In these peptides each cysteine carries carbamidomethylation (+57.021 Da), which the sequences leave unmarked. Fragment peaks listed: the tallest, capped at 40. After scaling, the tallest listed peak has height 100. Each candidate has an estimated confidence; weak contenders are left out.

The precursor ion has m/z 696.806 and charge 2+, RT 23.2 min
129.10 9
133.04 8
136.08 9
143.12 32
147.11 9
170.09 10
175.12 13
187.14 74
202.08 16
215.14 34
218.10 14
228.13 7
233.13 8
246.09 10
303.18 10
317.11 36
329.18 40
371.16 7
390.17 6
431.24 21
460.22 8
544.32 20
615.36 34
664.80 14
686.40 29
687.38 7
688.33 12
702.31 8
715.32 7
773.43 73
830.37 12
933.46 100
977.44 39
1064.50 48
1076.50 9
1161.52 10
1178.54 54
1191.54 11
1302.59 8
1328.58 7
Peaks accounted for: [(147.11, "y1"), (702.31, "y5"), (830.37, "y6"), (977.44, "y7"), (1076.50, "y8"), (1191.54, "y9"), (202.08, "b2"), (317.11, "b3"), (129.10, "y1-H2O"), (136.08, "immonium Y")]
Suggested sequence: SNDVFQDNYYK [firm]
Modifications: none; Calculated monoisotopic mass: 1391.5994 Da; Share of listed intensity explained: 18%; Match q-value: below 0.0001
Likely interfering peptide: TLNMCSAALQQR, 2+, precursor 696.84. Ions: y1 175.12, b2 215.14, y2 303.18, b3 329.18, y3 431.24, b4 460.22, y4 544.32, y5 615.36, y6 686.40, y7 773.43, y8 933.46, y9 1064.50, y10 1178.54

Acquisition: Sample organism: Scophthalmus maximus. Conditions of this sample: material: liver lipid droplets; time: 48 hours post-injection; treatment: PBS injection (control). Protease used: trypsin. Instrument = Q Exactive HF; fragmentation = HCD.